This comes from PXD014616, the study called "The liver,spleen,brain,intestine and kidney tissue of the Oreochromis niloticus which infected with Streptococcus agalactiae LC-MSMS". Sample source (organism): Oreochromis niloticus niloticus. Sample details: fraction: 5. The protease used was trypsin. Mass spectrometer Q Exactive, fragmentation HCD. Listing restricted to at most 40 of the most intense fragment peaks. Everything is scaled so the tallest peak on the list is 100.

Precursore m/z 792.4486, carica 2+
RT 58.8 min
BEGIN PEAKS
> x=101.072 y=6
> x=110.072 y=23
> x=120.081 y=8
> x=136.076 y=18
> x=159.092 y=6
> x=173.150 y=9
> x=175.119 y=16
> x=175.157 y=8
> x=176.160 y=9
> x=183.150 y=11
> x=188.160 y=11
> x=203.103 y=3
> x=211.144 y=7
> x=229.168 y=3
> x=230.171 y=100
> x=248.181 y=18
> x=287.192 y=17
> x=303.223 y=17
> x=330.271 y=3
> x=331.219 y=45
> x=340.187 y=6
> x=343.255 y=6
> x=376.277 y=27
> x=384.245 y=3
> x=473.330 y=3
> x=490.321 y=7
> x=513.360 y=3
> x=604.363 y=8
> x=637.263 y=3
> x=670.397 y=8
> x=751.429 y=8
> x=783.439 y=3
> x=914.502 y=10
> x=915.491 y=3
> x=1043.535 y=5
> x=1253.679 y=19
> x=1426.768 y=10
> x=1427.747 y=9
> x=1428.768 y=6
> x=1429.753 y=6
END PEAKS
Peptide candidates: {"[TMT6plex]-TPIEYFNNK[TMT6plex]": 0.99}
Mods: a TMT 6/10/11-plex tag on the N-terminus and a TMT 6/10/11-plex tag on K9; Monoisotopic mass: 1582.8761 Da; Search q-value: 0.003; Observed mass: 1582.883 Da; Order not fixed by the main ion series: P2-I3
Ions assigned:
m/z 376.28: y1
m/z 490.32: y2
m/z 604.36: y3
m/z 751.43: y4
m/z 914.50: y5
m/z 1043.54: y6
m/z 1253.68: y8
m/z 331.22: b1
m/z 670.40: b4
m/z 303.22: a1
m/z 513.36: a3
m/z 783.44: prec-H2O++
m/z 340.19: internal PIE
m/z 120.08: imm(F)
m/z 136.08: imm(Y)
m/z 230.17: cleaved tag